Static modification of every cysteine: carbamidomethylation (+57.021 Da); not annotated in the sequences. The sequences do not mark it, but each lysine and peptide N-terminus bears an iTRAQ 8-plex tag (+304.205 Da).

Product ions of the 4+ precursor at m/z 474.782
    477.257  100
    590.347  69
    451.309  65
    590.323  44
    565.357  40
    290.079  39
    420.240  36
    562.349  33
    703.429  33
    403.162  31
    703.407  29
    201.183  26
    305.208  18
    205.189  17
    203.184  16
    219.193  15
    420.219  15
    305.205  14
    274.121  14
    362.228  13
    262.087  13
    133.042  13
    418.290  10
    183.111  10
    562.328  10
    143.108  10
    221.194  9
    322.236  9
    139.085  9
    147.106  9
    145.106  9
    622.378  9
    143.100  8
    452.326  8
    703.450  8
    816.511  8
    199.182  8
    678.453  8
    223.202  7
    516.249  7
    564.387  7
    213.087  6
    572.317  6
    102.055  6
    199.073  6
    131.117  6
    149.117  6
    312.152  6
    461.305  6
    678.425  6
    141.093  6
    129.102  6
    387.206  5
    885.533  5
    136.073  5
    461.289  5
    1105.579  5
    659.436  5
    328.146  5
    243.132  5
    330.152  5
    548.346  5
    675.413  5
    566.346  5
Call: DGIILCELINK (firm, 99%)
Formula: C70[13C]14H146N20[15N]2O24S
Theoretical neutral mass: 1895.1011 Da
Intensity explained: 40%
Bonds covered: 8 of 10
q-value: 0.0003
Source protein: Calponin (CNN3, A0ABI7Y7Y3)
Taxon: Felis catus
Observed mass: 1895.099 Da
Fragment annotation: {"immonium E": 102.055, "immonium C(cam)": 133.042, "ILC internal": 387.206, "LCE internal": 403.162, "b1": 420.240, "b2": 477.257, "ILCE internal": 516.249, "a3": 562.349, "y2": 565.357, "b3": 590.347, "y3": 678.453, "b4": 703.429, "b5": 816.511, "b7": 1105.579}

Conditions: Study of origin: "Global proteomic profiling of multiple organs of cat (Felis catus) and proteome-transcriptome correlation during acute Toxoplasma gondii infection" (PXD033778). The sample was obtained from Felis catus. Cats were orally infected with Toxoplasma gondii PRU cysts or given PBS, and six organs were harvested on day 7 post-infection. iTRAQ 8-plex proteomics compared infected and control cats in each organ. Conditions of this sample: time: 7 days post-infection. Digestion enzyme: trypsin. Spectrometer: TripleTOF 5600.